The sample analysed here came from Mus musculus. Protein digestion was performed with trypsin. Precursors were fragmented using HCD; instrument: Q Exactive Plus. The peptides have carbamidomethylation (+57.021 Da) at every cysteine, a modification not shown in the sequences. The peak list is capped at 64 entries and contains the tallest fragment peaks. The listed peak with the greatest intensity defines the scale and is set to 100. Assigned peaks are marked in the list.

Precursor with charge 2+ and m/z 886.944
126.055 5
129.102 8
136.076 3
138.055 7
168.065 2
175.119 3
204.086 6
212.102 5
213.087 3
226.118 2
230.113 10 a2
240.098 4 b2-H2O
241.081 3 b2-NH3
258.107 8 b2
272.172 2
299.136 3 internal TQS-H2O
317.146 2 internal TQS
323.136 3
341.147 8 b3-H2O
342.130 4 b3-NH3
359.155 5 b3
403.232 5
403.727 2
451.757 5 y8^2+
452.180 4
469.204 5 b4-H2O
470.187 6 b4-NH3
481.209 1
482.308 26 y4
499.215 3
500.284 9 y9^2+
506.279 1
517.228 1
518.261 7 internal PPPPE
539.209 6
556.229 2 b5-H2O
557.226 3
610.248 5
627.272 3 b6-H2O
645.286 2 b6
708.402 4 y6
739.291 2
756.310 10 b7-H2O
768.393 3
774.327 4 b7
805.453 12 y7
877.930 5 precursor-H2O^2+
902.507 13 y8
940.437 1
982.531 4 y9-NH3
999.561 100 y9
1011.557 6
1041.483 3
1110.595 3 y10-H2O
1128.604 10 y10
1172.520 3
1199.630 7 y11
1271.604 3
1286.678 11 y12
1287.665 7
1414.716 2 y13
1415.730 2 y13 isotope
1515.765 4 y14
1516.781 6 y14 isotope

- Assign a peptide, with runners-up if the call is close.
  QETQSAEPPPPEPPRI
Conf.: very strong

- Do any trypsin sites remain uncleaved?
  The sequence shows 1: after R15.

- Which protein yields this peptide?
  CD99 antigen-like protein 2 (Cd99l2, Q8BIF0), residues 222 to 237.

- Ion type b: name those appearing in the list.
  b2, b3, b6 and b7.